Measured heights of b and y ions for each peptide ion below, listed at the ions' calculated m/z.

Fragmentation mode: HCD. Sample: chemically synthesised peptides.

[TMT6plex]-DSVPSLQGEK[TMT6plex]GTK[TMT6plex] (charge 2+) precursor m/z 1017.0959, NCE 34
531.298 <100> (b(3))
751.951 <99> (y(10)++)
432.229 <57> (b(2))
845.001 <51> (y(12)++)
1502.894 <39> (y(10))
345.197 <35> (b(1))
891.603 <19> (y(4))
1077.667 <18> (y(6))
376.276 <17> (y(1))
534.345 <14> (y(3))
956.525 <12> (b(7))
828.466 <11> (b(6))
801.485 <7> (y(11)++)
829.462 <7> (b(12)++)
477.323 <6> (y(2))
539.337 <6> (y(6)++)
715.382 <6> (b(5))
1142.589 <6> (b(9))
1205.725 <6> (y(7))
628.350 <5> (b(4))
750.427 <5> (b(10)++)
1688.995 <5> (y(12))
603.366 <4> (y(7)++)
1318.809 <4> (y(8))
659.908 <3> (y(8)++)
778.938 <3> (b(11)++)
1020.645 <3> (y(5))
1405.842 <3> (y(9))

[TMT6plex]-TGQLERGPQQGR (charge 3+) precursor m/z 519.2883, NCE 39
516.298 <100> (b(3))
642.332 <91> (y(6))
175.119 <57> (y(1))
598.833 <53> (b(9)++)
457.766 <52> (b(6)++)
399.720 <47> (y(7)++)
585.310 <44> (y(5))
691.373 <44> (b(11)++)
629.382 <42> (b(4))
662.862 <30> (b(10)++)
758.425 <28> (b(5))
613.323 <24> (y(11)++)
486.277 <21> (b(7)++)
360.199 <19> (y(3))
232.140 <18> (y(2))
293.159 <15> (y(5)++)
388.239 <14> (b(2))
488.258 <12> (y(4))
331.218 <11> (b(1))
520.783 <10> (y(9)++)
321.670 <6> (y(6)++)
464.241 <6> (y(8)++)
534.804 <5> (b(8)++)

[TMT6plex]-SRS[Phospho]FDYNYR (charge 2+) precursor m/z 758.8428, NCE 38
615.289 <100> (y(4))
175.119 <35> (y(1))
473.303 <16> (b(2))
877.384 <12> (y(6))
338.182 <8> (y(2))
452.225 <7> (y(3))
902.397 <6> (b(5))
317.202 <5> (b(1))
730.315 <5> (y(5))
451.702 <4> (b(5)++)
590.255 <3> (b(7)++)
640.302 <2> (b(3))

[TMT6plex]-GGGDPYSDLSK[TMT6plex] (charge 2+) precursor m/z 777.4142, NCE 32
516.262 <100> (b(4))
1038.567 <48> (y(7))
576.392 <25> (y(3))
978.437 <17> (b(8))
376.276 <11> (y(1))
463.308 <11> (y(2))
691.419 <5> (y(4))
287.192 <4> (b(1))
776.378 <4> (b(6))
344.213 <3> (b(2))
401.235 <3> (b(3))
1091.521 <3> (b(9))
863.410 <2> (b(7))
941.514 <2> (y(6))
1178.553 <2> (b(10))
1267.637 <2> (y(10))
613.314 <1> (b(5))

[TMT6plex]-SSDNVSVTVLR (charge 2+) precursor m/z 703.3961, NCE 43
175.119 <100> (y(1))
633.304 <78> (b(4))
519.261 <61> (b(3))
819.405 <39> (b(6))
732.373 <35> (b(5))
887.531 <34> (y(8))
317.202 <21> (b(1))
288.203 <15> (y(2))
1019.521 <12> (b(8))
918.473 <11> (b(7))
674.420 <10> (y(6))
387.271 <9> (y(3))
404.234 <9> (b(2))
488.319 <8> (y(4))
587.388 <5> (y(5))
773.488 <5> (y(7))
1089.590 <4> (y(10))

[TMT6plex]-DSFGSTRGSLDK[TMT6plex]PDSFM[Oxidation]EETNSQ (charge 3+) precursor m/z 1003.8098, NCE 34
676.836 <100> (b(11)++)
345.197 <32> (b(1))
961.505 <32> (b(14)++)
234.108 <17> (y(2))
1352.664 <17> (b(11))
147.076 <16> (y(1))
855.465 <9> (b(12)++)
490.754 <8> (b(7)++)
432.229 <7> (b(2))
579.298 <5> (b(3))
636.319 <5> (b(4))
723.351 <4> (b(5))
1078.555 <4> (b(16)++)
449.199 <3> (y(4))
562.780 <3> (b(9)++)
619.322 <3> (b(10)++)
824.399 <3> (b(6))
348.151 <2> (y(3))

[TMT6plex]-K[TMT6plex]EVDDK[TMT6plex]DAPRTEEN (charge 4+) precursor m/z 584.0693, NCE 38
506.631 <100> (b(7)+++)
465.787 <36> (b(4)++)
816.385 <35> (y(7))
523.300 <34> (b(5)++)
702.352 <31> (y(10)++)
530.310 <29> (b(8)+++)
358.739 <24> (b(2)++)
644.838 <21> (y(9)++)
133.061 <15> (y(1))
294.218 <12> (b(1)++)
408.273 <8> (b(3)++)
809.400 <8> (y(12)++)
745.348 <7> (y(6))
759.443 <5> (b(7)++)
691.391 <4> (b(12)+++)
468.288 <3> (b(6)+++)
562.661 <3> (b(9)+++)
759.865 <3> (y(11)++)
794.961 <3> (b(8)++)
873.921 <3> (y(13)++)

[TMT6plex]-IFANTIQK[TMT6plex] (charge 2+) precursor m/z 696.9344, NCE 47
343.254 <100> (b(1))
490.323 <42> (b(2))
376.276 <39> (y(1))
675.403 <33> (b(4))
504.334 <29> (y(2))
561.360 <24> (b(3))
776.450 <11> (b(5))
617.418 <9> (y(3))
718.466 <5> (y(4))
903.546 <4> (y(6))
832.509 <3> (y(5))
889.534 <3> (b(6))